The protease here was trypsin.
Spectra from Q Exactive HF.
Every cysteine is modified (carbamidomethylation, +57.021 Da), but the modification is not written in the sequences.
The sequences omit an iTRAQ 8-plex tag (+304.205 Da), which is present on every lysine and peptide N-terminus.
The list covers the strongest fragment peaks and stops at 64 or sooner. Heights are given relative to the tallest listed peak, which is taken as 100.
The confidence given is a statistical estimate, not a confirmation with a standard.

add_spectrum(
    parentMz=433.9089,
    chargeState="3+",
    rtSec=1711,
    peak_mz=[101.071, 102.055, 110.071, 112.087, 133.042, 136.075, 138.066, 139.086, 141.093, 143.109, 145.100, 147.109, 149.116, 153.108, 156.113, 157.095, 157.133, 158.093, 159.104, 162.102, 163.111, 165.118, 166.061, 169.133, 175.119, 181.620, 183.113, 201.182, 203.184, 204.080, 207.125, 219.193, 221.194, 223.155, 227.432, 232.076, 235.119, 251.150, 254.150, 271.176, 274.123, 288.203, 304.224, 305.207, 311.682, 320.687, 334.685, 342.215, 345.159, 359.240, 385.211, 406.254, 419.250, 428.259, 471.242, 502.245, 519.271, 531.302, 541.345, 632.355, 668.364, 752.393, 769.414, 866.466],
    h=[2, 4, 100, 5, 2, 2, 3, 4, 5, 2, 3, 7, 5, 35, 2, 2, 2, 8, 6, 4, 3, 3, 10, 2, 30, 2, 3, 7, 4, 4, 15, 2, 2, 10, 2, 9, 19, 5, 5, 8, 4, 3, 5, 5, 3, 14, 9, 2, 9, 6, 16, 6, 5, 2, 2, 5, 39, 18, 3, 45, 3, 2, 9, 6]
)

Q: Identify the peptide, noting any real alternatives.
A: EPHICALR, probability 99%

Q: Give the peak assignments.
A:
ion	m/z
imm. E	102.055
imm. H	110.071
imm. R-NH3	112.087
imm. C(cam)	133.042
y1-NH3	158.093
y1	175.119
CA-CO internal	204.080
PH-CO internal	207.125
HI-CO internal	223.155
CA internal	232.076
PH internal	235.119
HI internal	251.150
y2-NH3	271.176
IC internal	274.123
y2	288.203
b3 2+	334.685
y3-NH3	342.215
ICA internal	345.159
y3	359.240
y6 2+	385.211
b5 2+	471.242
y4-NH3	502.245
y4	519.271
b2	531.302
y5	632.355
b3	668.364
y6-NH3	752.393
y6	769.414
y7	866.466

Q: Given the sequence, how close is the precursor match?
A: Since the calculated m/z is 433.9097, the error works out to -1.8 ppm.